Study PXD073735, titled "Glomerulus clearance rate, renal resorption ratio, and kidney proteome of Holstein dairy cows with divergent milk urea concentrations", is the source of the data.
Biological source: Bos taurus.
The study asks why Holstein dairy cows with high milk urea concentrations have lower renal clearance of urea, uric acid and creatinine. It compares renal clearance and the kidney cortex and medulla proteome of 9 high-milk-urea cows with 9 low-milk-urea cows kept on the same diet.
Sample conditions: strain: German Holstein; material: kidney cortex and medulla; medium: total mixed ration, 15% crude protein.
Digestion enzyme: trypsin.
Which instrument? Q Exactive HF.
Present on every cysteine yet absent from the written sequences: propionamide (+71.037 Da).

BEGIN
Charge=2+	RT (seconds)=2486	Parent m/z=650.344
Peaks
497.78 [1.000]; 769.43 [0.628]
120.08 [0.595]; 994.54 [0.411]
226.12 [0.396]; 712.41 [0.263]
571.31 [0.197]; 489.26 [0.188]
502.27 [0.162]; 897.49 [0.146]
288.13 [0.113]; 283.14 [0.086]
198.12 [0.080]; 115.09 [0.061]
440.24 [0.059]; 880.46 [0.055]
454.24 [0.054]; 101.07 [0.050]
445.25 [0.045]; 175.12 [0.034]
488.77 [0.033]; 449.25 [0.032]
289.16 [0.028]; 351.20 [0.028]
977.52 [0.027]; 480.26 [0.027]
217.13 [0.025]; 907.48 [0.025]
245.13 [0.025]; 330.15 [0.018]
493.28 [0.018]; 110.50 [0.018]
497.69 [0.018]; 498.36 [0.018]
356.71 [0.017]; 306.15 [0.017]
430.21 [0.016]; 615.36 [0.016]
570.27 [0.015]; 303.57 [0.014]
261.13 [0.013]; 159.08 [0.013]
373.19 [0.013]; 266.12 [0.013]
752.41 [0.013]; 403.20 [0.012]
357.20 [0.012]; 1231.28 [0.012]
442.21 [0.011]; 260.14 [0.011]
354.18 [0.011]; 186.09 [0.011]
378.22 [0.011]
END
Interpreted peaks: 101.07 = imm. Q, 120.08 = imm. F, 159.08 = b2, 175.12 = y1, 186.09 = int(QG), 198.12 = int(PQ-CO), 217.13 = int(FP-CO), 226.12 = int(PQ), 245.13 = int(FP), 283.14 = int(PQG), 288.13 = b3-H2O, 289.16 = y2, 306.15 = b3, 356.71 = y7++, 373.19 = int(FPQ), 403.20 = b4, 430.21 = int(FPQG), 445.25 = y4, 449.25 = y9++, 489.26 = y10-NH3++, 493.28 = int(PQGPI), 497.78 = y10++, 502.27 = y5, 570.27 = b6-H2O, 571.31 = y11++, 615.36 = y6, 712.41 = y7, 752.41 = y8-NH3, 769.43 = y8, 880.46 = y9-NH3, 897.49 = y9, 977.52 = y10-NH3, 994.54 = y10
Sequence: ASFPQGPIGGVNR (confidence 99%)
Elemental formula: C57H90N18O17 | Cleavages seen: 10 of 12 | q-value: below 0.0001 | Protein match: Acyl-protein thioesterase 1 (LYPLA1, Q3MHR0) | Protein positions: 150-162 | Order taken from the database: A1-S2, G10-V11